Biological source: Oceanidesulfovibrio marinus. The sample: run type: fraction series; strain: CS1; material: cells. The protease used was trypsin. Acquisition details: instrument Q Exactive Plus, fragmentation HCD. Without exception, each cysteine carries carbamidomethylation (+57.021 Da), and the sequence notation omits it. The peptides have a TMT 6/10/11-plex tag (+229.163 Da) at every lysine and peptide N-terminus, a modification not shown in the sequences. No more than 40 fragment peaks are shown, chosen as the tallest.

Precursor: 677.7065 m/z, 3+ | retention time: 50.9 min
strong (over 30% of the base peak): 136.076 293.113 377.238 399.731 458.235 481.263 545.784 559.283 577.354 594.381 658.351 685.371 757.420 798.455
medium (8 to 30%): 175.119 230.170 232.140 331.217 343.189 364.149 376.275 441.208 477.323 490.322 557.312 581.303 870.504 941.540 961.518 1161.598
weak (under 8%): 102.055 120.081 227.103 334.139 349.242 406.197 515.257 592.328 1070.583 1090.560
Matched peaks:
E immonium	102.055
Y immonium	136.076
y1	175.119
internal PE	227.103
whole tag	230.170
y2	232.140
internal YE	293.113
b1	331.217
internal YEA	364.149
internal LYE	406.197
y4-NH3	441.208
y4	458.235
b3	557.312
y5	559.283
y6	658.351
b4	685.371
y7	757.420
b5	798.455
y8	870.504
y9	941.540
b6	961.518
y10	1070.583
b7	1090.560
b8	1161.598
Hits:
* TPEQLYEALVVTPEGR | 0.99
Share of listed intensity explained: 59%
Bond coverage: 13 of 15
Measured neutral mass: 2030.098 Da
Residues the ladder does not order: P2-E3, P13-E14